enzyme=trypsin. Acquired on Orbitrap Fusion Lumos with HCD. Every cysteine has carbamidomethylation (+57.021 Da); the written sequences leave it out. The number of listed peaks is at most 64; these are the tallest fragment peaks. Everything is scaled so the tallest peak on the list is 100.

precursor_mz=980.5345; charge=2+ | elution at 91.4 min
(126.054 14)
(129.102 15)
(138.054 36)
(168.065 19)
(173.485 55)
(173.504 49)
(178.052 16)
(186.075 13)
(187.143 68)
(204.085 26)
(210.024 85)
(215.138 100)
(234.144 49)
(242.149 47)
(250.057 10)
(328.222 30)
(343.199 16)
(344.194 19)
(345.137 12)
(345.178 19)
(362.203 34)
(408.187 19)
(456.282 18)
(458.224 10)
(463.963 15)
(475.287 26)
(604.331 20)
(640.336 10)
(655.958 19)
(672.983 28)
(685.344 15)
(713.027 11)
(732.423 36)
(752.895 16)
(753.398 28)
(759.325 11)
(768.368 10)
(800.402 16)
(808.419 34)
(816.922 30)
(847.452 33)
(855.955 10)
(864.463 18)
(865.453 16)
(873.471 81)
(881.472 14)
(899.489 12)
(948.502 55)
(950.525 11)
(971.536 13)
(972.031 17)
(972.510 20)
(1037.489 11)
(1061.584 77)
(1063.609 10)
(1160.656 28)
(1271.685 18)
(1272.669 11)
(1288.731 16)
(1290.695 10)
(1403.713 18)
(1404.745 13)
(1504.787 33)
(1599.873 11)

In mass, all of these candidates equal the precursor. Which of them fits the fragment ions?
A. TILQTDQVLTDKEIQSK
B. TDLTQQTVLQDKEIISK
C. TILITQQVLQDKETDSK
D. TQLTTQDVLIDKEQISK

A, sequence TILQTDQVLTDKEIQSK. Matched b and y fragment ions: 20 for A, 1 for B, 5 for C and 6 for D.

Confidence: 99%
Peak identities:
- y2, 234.144
- y3, 362.203
- y4, 475.287
- y5, 604.331
- y6, 732.423
- y7, 847.452
- y8, 948.502
- y9, 1061.584
- y10, 1160.656
- y11, 1288.731
- y12, 1403.713
- y13, 1504.787
- y13++, 752.895
- y14++, 816.922
- y15++, 873.471
- b2, 215.138
- b3, 328.222
- b4, 456.282
- b7, 800.402
- b8, 899.489
- y1-H2O, 129.102
- y3-H2O, 344.194
- y3-NH3, 345.178
- y11-NH3, 1271.685
- y14-NH3++, 808.419
- y15-H2O++, 864.463
- b8-H2O, 881.472
- a2, 187.143
- parent-H2O++, 971.536
- parent-NH3++, 972.031
- internal-LQ, 242.149
- internal-LQT, 343.199
- internal-LQTD, 458.224
- y13++ M+1, 753.398